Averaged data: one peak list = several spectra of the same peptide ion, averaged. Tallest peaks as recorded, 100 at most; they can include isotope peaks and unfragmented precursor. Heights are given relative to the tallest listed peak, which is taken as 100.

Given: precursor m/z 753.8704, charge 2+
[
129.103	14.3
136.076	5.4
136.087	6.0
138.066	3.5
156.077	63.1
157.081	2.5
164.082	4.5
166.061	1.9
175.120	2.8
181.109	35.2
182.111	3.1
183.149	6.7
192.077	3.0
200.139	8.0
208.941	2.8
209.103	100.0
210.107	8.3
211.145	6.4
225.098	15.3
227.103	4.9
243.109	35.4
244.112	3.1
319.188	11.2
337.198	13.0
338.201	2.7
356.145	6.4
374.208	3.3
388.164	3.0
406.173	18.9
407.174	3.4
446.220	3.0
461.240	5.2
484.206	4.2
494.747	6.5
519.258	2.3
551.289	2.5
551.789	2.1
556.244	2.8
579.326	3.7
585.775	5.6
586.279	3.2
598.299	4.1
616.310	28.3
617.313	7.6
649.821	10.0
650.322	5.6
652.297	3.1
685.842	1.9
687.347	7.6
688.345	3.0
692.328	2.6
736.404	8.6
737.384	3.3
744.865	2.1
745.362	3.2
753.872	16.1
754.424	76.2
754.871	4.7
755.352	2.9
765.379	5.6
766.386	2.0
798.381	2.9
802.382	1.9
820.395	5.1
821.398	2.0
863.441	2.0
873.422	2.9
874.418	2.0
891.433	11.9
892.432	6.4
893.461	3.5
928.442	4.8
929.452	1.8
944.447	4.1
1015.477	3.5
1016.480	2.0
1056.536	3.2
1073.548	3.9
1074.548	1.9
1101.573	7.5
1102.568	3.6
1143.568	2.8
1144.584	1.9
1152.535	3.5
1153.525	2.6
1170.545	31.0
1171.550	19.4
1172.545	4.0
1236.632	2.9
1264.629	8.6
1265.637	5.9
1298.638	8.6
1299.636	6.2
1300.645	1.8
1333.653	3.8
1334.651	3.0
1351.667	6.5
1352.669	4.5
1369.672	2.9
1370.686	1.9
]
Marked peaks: y1 156.077, y2 243.109, y3 406.173, y4 519.258, y5 616.310, y6 687.347, y8 944.447, y10 1170.545, y10^2 585.775, y11 1298.638, y11^2 649.821, y12 1369.672, b2 209.103, b3 337.198, b7 820.395, b8 891.433, b8^2 446.220, b9^2 494.747, b10 1101.573, b10^2 551.289, b11 1264.629, b12 1351.667, y1-H2O 138.066, y2-H2O 225.098, y3-H2O 388.164, y5-H2O 598.299, y7-NH3 798.381, y10-H2O 1152.535, b3-H2O 319.188, b7-H2O 802.382, b8-H2O 873.422, b12-H2O 1333.653, a2 181.109, a8 863.441, a11 1236.632, precursor-H2O^2 744.865, precursor-NH3^2 745.362, precursor^2 753.872, PI-CO internal 183.149, AK internal 200.139, PI internal 211.145, PE internal 227.103, PEE internal 356.145, PIY internal 374.208, PIYS internal 461.240, PEEQ internal 484.206, PEEQAP internal 652.297, immonium Y 136.076, y1+i 157.081, a2+i 182.111, b2+i 210.107, y2+i 244.112, b3+i 338.201, y3+i 407.174, b10^2+i 551.789, y10^2+i 586.279, y5+i 617.313, y11^2+i 650.322, y6+i 688.345, b7+i 821.398, b8-H2O+i 874.418, b8+i 892.432, b10+i 1102.568, y10-H2O+i 1153.525, y10+i 1171.550, y10+2i 1172.545, b11+i 1265.637, y11+i 1299.636, y11+2i 1300.645, b12-H2O+i 1334.651, b12+i 1352.669, y12+i 1370.686
Match: HAKPEEQAPIYSH
Reliability: 99%
Modifications: none
Intensity explained: 79%
Cleavages seen: 10 of 12
Taxon: Escherichia coli
Residues the ladder does not order: P4-E5, E6-Q7

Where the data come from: This sample is of Escherichia coli origin. Precursor fragmentation: HCD.